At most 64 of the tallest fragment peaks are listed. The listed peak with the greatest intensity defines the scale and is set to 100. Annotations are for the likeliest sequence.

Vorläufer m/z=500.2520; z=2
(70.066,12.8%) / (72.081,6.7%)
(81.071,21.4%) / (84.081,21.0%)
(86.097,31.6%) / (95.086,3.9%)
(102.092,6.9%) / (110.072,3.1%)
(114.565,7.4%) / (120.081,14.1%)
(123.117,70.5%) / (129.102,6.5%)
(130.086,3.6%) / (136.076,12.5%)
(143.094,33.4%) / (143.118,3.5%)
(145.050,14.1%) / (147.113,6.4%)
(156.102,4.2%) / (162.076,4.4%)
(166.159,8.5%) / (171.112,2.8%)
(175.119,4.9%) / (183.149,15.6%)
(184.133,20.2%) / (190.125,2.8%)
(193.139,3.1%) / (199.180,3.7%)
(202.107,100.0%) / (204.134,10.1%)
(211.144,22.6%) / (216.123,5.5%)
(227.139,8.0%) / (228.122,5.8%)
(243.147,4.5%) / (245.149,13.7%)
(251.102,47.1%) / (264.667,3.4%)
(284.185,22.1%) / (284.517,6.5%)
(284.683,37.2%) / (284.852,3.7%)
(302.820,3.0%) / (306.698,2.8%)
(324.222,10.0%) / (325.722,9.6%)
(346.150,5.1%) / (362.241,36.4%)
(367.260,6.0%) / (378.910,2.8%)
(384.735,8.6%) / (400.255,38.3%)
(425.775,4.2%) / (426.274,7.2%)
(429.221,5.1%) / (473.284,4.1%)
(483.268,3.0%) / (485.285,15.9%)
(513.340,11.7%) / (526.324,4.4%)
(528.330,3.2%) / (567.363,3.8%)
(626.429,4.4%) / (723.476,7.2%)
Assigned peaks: 84.081 is imm(K-NH3); 86.097 is imm(L/I); 120.081 is imm(F); 129.102 is y1-H2O; 130.086 is y1-NH3; 143.118 is a2; 147.113 is y1; 171.112 is b2; 429.221 is b4-H2O
Best match: IGFEGMFAK (prob. 0.90)
Modified residues: none | Elemental formula: C47H70N10O12S | Calculated mass: 998.4895 Da | Precursor error: -0.1 ppm | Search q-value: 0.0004 | Precursor neutral mass: 998.489 Da | Order not fixed by the main ion series: I1-G2, F3-A8

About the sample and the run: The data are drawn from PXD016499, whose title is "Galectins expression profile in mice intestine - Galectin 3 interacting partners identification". The sample under study is from Mus musculus. Conditions of this sample: strain: C57BL/6; material: jejunum enterocytes. Protease used: trypsin. Method used for fragmentation: HCD.